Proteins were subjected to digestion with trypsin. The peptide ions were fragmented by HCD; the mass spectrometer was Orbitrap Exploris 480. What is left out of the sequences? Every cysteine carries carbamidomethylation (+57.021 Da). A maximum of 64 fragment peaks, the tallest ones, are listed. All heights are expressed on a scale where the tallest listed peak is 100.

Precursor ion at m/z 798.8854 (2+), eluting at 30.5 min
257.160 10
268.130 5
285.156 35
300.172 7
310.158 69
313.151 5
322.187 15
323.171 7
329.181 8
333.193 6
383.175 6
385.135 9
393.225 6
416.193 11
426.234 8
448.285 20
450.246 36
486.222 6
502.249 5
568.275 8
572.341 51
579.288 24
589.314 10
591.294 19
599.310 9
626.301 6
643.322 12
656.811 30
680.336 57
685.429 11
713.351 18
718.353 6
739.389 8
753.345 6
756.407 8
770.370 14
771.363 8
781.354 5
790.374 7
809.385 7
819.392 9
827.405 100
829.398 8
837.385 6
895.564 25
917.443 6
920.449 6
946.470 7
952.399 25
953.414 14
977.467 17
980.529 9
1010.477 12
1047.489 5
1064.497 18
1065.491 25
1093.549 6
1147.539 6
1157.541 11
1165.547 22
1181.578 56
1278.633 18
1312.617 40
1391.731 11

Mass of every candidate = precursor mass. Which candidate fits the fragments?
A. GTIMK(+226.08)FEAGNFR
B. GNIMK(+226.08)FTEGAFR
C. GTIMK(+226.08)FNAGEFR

B, which is GNIMK(+226.08)FTEGAFR.

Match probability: 0.90
Marked peaks: a3 = 257.160, b3-NH3 = 268.130, b3 = 285.156, y2 = 322.187, y3 = 393.225, b4 = 416.193, y4 = 450.246, int MK(+226.08) = 486.222, int K(+226.08)F = 502.249, y5 = 579.288, y8++ = 591.294, y9++ = 656.811, y6 = 680.336, y10++ = 713.351, b5-NH3 = 753.345, b5 = 770.370, precursor-NH3++ = 790.374, y7 = 827.405, b6 = 917.443, y8 = 1181.578, y9 = 1312.617